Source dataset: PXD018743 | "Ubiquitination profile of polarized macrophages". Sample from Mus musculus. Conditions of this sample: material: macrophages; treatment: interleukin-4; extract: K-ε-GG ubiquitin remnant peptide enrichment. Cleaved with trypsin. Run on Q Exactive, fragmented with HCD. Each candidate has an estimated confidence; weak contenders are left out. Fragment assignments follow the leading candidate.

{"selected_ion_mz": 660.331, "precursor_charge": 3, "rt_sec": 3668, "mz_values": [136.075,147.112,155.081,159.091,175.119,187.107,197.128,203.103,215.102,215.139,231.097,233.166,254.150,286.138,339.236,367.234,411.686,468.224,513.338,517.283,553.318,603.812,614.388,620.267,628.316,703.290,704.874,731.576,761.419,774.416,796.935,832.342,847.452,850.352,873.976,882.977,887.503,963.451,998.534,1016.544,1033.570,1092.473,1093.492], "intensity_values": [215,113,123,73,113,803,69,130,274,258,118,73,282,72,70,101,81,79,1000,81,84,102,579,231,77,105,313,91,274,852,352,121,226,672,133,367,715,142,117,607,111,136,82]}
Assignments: 147.112 y1 +K | 513.338 y5 | 614.388 y6 +T | 774.416 y7 +C(+57.02) | 887.503 y8 +L | 1016.544 y9 +E | 231.097 b2 +TE | 703.290 b5 +K(+114.04)DD | 850.352 b6 +F | 963.451 b7 +I | 1092.473 b8 +E | 998.534 y9-H2O | 832.342 b6-H2O | 203.103 a2 | 155.081 int PG | 254.150 int PGV | 367.234 int PGVI | 620.267 int K(+114.04)DDF
Candidate peptides:
  TEK(+114.04)DDFIELC(+57.02)TPGVIK: 0.99
Elemental formula: C86H139N21O30S
Calculated monoisotopic mass: 1977.9717 Da
Intensity explained: 58%
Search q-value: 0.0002
Protein's organism: Mus musculus
Neutral mass: 1977.971 Da